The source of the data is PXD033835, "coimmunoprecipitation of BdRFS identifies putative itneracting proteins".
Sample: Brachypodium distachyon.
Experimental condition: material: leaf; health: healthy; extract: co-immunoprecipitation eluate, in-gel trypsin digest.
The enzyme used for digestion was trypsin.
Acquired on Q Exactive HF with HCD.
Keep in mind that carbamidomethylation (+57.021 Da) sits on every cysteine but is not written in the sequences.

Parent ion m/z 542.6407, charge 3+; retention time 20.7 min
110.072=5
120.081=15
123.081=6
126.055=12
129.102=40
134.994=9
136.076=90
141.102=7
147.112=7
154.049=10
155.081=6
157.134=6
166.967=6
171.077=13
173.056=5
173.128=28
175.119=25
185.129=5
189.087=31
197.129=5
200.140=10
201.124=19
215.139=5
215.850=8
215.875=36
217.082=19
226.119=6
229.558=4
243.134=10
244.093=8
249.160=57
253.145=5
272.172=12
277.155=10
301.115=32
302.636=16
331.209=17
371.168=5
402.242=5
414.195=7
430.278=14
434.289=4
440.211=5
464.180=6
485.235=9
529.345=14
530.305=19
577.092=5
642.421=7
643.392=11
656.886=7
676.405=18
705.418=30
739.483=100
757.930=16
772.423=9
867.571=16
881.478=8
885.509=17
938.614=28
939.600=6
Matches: {"SEPGTIRGDLAVVVGR": "90%"}
Modifications: none
Chemical formula: C69H120N22O23
Monoisotopic mass: 1624.8897 Da
Backbone bonds with an ion: 7 of 15
From protein: Nucleoside diphosphate kinase (NDPK4, V9NBF1)
Taxon: Brachypodium distachyon
Measured neutral mass: 1624.900 Da
Peak identities: {"y1": 175.119, "a2": 189.087, "b2": 217.082, "y3": 331.209, "y4": 430.278, "y5": 529.345, "y13++": 656.886, "y14++": 705.418, "y9": 885.509}